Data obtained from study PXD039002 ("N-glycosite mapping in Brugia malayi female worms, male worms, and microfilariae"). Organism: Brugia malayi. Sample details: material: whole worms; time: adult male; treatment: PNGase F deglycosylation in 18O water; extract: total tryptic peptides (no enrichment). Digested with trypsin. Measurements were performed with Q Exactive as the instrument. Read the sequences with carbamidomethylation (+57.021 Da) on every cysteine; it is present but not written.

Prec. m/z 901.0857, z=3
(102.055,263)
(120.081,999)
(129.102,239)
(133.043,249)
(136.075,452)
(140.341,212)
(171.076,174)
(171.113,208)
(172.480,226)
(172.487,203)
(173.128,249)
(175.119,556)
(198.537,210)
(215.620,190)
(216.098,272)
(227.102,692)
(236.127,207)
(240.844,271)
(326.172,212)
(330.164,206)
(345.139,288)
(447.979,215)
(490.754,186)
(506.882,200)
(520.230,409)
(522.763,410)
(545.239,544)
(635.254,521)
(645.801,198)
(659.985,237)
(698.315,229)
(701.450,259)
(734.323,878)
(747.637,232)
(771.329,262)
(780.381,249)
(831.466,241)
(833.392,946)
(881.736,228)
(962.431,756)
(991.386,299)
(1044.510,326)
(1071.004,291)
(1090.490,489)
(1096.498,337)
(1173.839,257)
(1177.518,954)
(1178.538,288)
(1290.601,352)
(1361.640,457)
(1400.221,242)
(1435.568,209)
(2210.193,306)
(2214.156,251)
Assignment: VAENM(+15.99)PEPEVVEAISQEVVDNACR (high)
Mods: oxidation on M5
Chemical formula: C111H181N31O43S2
Precursor mass error: -0.7 ppm
Explained intensity: 43%
Bonds covered: 12 of 23
Source protein: Protein disulfide-isomerase A6 homolog (bma-pdi-6, A0A0H5S7C9)
Position in protein: 262-285
Organism: Brugia malayi
Observed mass: 2700.235 Da
Fragment ions:
(102.055,263) = E immonium
(120.081,999) = unknown
(129.102,239) = unknown
(133.043,249) = C(cam) immonium
(136.075,452) = unknown
(140.341,212) = unknown
(171.076,174) = unknown
(171.113,208) = b2
(172.480,226) = unknown
(172.487,203) = unknown
(173.128,249) = unknown
(175.119,556) = y1
(198.537,210) = unknown
(215.620,190) = unknown
(216.098,272) = unknown
(227.102,692) = unknown
(236.127,207) = unknown
(240.844,271) = unknown
(326.172,212) = int PEV
(330.164,206) = unknown
(345.139,288) = int SQE
(447.979,215) = unknown
(490.754,186) = unknown
(506.882,200) = unknown
(520.230,409) = y4
(522.763,410) = unknown
(545.239,544) = unknown
(635.254,521) = y5
(645.801,198) = y11++
(659.985,237) = unknown
(698.315,229) = unknown
(701.450,259) = unknown
(734.323,878) = y6
(747.637,232) = unknown
(771.329,262) = unknown
(780.381,249) = unknown
(831.466,241) = unknown
(833.392,946) = y7
(881.736,228) = unknown
(962.431,756) = y8
(991.386,299) = unknown
(1044.510,326) = unknown
(1071.004,291) = y19++
(1090.490,489) = y9
(1096.498,337) = unknown
(1173.839,257) = unknown
(1177.518,954) = y10
(1178.538,288) = unknown
(1290.601,352) = y11
(1361.640,457) = y12
(1400.221,242) = unknown
(1435.568,209) = unknown
(2210.193,306) = unknown
(2214.156,251) = unknown